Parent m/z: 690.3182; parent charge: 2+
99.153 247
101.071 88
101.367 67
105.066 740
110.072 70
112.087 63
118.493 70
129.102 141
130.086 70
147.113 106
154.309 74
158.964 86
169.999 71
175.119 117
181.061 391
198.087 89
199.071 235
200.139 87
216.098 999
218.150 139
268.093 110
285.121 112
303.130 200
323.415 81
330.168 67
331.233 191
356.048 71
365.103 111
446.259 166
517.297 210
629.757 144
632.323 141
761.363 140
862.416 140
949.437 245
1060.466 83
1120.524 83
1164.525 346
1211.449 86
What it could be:
  SQSQSTEDADLAK - very strong, 99%
Modified residues: none; Formula: C54H90N16O26; Calculated monoisotopic mass: 1378.6212 Da; Precursor mass error: +0.5 ppm; Cleavages seen: 11 of 12
Ions assigned: [(216.098, "b2"), (1164.525, "y11"), (949.437, "y9"), (199.071, "b2-NH3"), (517.297, "y5"), (303.130, "b3"), (331.233, "y3"), (446.259, "y4"), (129.102, "y1-H2O"), (632.323, "y6"), (761.363, "y7"), (862.416, "y8"), (218.150, "y2"), (285.121, "b3-H2O"), (147.113, "y1"), (198.087, "b2-H2O"), (101.071, "Imm-Q"), (200.139, "y2-H2O"), (1060.466, "y10-NH3"), (130.086, "y1-NH3")]

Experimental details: Enzyme: trypsin. Which fragmentation method? HCD.